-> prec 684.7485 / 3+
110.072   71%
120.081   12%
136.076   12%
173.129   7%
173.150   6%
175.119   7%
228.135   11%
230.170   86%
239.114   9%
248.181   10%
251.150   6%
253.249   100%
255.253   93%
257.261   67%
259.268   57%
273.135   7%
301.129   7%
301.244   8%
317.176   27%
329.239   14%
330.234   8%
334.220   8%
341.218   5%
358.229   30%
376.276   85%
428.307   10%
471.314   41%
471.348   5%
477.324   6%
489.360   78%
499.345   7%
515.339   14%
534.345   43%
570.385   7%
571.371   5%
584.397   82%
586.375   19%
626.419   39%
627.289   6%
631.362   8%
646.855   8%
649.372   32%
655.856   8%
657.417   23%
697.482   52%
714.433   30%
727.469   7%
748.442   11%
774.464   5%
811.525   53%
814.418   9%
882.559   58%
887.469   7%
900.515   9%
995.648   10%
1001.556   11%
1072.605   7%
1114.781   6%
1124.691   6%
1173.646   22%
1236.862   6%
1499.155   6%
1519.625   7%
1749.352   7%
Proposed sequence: [TMT6plex]-QLLLNALESNTHLK[TMT6plex]
ID confidence: 99%
Calculated monoisotopic mass: 2051.2145 Da
Error: +4.5 ppm
Backbone bonds with an ion: 12 of 13
Source protein: pyridoxal 5'-phosphate synthase (KIW84_045489, A0A9D4XNY1)
Location: 9-22
Order not fixed by the main ion series: S9-N10
Annotated peaks: 230.170: intact tag | 376.276: y1 | 584.397: b3 | 489.360: y2 | 110.072: imm. H | 882.559: b6 | 811.525: b5 | 697.482: b4 | 471.314: b2 | 626.419: y3 | 358.229: b1 | 228.135: internal-LN | 995.648: b7 | 239.114: internal-TH | 330.234: a1 | 727.469: y4 | 251.150: internal-HL | 1124.691: b8 | 341.218: internal-LLN | 471.348: y2-H2O

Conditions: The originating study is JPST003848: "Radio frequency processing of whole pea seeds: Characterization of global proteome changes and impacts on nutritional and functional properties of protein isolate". The sample was prepared from Lathyrus oleraceus subsp. oleraceus. Conditions of this sample: material: seed protein isolate. The protein sample was treated with trypsin for digestion. MS used: Q Exactive.